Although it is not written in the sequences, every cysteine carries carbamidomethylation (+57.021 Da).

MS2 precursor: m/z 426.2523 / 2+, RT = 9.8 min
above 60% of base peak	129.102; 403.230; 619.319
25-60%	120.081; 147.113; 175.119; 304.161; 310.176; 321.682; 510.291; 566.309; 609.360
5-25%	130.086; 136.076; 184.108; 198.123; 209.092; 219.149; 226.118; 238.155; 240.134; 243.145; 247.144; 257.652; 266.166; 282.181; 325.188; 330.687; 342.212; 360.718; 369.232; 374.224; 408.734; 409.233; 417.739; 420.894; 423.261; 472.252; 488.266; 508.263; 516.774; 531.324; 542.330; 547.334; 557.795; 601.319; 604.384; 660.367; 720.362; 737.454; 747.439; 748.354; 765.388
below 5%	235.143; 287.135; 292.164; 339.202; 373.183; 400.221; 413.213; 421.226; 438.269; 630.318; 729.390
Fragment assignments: 147.113 is y1 +K, 310.176 is y2 +Y, 423.261 is y3 +L, 510.291 is y4 +S, 609.360 is y5 +V, 737.454 is y6 +K, 369.232 is y6(2+), 243.145 is b2 +NK, 342.212 is b3 +V, 542.330 is b5 +SL, 129.102 is y1-18, 130.086 is y1-17, 292.164 is y2-18, 360.718 is y6-17(2+), 226.118 is b2-17, 325.188 is b3-17, 417.739 is precursor-17(2+), 136.076 is Y immonium
Best candidate: NKVSLYK, probability 99%
Mods: none
Elemental formula: C39H66N10O11
Error: -1.4 ppm
Explained intensity: 32%
Bond coverage: 6 of 6
Protein match: Flavin-containing monooxygenase 5 (Fmo5, P97872)
Taxon: Mus musculus
Measured neutral mass: 850.490 Da
Likely also present: FVRTDEKVER (3+, m/z 426.90): 175.119 is y1, 247.144 is b2, 304.161 is y2, 403.230 is y3, 531.324 is y4, 619.319 is b5, 660.367 is y5

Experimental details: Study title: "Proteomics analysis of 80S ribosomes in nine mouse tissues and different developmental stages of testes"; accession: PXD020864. Species of origin: Mus musculus. Sample details: material: liver; time: adult; extract: 80S ribosome (monosome) proteins. The digesting enzyme was trypsin. Instrument = Orbitrap Fusion Lumos; fragmentation = HCD.